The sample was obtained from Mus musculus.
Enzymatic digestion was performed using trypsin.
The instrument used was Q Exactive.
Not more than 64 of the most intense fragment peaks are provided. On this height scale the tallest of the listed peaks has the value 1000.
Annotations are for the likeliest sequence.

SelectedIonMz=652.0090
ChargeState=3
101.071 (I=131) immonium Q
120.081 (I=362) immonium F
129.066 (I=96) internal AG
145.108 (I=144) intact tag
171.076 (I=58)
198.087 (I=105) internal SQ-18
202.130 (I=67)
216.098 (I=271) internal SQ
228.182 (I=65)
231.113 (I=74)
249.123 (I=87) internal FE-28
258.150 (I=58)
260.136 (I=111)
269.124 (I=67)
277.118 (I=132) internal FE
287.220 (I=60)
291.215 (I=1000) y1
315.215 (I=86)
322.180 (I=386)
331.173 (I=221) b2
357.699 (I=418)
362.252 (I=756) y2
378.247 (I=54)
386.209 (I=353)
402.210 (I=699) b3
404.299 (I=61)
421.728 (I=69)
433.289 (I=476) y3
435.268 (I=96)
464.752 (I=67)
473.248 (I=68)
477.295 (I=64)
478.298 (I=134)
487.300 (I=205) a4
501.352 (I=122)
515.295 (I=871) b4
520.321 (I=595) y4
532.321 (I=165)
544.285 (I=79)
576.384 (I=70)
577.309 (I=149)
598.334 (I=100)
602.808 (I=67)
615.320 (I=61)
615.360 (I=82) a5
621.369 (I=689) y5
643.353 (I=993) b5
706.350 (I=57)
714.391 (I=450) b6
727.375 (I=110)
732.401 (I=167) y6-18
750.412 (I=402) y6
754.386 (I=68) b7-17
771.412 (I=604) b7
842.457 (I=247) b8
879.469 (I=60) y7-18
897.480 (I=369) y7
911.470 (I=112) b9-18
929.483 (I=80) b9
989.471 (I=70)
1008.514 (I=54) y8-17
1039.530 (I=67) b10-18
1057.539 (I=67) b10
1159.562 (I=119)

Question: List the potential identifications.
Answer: [iTRAQ4plex]-ADALQAGASQFETSAAK[iTRAQ4plex]
Confidence: almost certain, 99%

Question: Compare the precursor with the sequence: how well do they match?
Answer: m/z (calc) = 652.0088; error = +0.2 ppm.